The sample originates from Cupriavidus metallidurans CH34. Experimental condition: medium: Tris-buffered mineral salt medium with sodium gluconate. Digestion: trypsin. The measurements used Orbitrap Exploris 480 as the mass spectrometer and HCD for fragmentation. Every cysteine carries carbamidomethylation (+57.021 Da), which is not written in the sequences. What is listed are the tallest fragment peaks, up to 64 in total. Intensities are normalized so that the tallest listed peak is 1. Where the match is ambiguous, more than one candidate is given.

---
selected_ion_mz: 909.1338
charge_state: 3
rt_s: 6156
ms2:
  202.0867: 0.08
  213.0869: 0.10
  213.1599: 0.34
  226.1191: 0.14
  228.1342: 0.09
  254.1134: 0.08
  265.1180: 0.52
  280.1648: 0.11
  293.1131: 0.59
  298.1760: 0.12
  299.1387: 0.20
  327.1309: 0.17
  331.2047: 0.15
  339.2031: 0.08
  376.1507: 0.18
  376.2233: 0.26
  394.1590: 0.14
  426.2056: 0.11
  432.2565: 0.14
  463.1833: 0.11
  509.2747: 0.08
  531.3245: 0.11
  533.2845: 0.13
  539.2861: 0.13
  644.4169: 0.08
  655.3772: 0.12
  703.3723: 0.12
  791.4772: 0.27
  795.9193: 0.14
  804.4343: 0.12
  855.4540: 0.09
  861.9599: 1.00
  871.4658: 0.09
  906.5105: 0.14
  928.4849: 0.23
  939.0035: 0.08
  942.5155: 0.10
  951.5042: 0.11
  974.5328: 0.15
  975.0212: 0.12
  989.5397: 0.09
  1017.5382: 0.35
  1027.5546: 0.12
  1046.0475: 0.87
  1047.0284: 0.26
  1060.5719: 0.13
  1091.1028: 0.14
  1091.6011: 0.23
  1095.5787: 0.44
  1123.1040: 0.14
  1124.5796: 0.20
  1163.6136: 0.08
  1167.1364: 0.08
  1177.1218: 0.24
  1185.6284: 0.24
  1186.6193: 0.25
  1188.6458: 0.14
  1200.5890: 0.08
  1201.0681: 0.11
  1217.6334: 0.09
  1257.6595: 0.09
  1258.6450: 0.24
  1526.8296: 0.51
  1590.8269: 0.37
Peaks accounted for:
- 293.11: b2
- 265.12: a2
- 1526.83: y15-CH4SO
- 1590.83: y15
- 791.48: y7
- 1091.60: y22-CH4SO²⁺ iso1
- 1124.58: y10
- 376.15: b3-H2O
- 331.20: y3
- 974.53: y19²⁺
- 906.51: y8
- 394.16: b3
- 795.92: y15²⁺
- 226.12: int PGA
- 432.26: y4
- 1123.10: y22²⁺
- 1091.10: y22-CH4SO²⁺
- 1060.57: y10-CH4SO
- 298.18: int PSI
- 280.16: int PSI-H2O
- 531.32: y5
- 463.18: b4-H2O
- 942.52: y19-CH4SO²⁺
- 989.54: y9-CH4SO
- 939.00: y18²⁺
- 339.20: int PGAI
- 644.42: y6
First choice: YETSPSIAGTKPGAIQAM(+15.99)DFLVTGVR, probability 99%
Modified residues: oxidation on M18
Calculated monoisotopic mass: 2724.3793 Da
Precursor error: +0.1 ppm
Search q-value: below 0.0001
Protein: Thiol:disulfide interchange protein (dsbA, Q1LS92)
Residues: 183-208
Observed mass: 2724.380 Da
Order not shown by the fragments: Y1-E2, P5-I7, G9-K11, P12-Q16, A17-M18, G24-R26